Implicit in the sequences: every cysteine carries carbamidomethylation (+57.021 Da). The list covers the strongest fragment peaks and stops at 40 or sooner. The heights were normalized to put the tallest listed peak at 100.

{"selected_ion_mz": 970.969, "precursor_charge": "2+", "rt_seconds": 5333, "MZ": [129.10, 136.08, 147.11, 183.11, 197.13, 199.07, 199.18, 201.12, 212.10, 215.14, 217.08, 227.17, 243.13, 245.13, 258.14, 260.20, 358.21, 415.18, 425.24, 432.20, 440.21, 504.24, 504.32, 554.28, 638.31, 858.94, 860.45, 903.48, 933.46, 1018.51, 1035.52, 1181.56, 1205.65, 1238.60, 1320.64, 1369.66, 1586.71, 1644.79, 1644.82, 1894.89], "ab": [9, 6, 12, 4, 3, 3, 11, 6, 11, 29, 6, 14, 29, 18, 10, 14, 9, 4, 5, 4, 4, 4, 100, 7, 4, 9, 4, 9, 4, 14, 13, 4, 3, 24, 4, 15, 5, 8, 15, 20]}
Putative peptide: ELLSEMGYDGDNIPFIK, 0.99
PTMs: none
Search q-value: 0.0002
Protein match: Elongation factor Tu (408328, A0A7M7R6B3)
Protein's organism: Apis mellifera
Precursor neutral mass: 1939.923 Da
Stretches of unproven order: E1-L2, L3-E5, G10-I13, P14-F15
Annotation: y1-H2O+ at 129.10, immonium Y at 136.08, y1+ at 147.11, internal-LS-H2O at 183.11, internal-SE-H2O at 199.07, internal-LL-CO at 199.18, internal-LS at 201.12, a2+ at 215.14, internal-SE at 217.08, internal-LL at 227.17, b2+ at 243.13, internal-PF at 245.13, y2+ at 260.20, internal-IPF at 358.21, b4-H2O+ at 425.24, internal-DNIP at 440.21, y4+ at 504.32, b5-H2O+ at 554.28, y8+ at 903.48, y9+ at 1018.51, y10+ at 1181.56, y11+ at 1238.60, y12+ at 1369.66

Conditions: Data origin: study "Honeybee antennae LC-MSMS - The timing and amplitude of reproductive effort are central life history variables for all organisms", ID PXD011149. Sample from Apis mellifera. The sample was digested using trypsin. Mass spectrometer used: Q Exactive.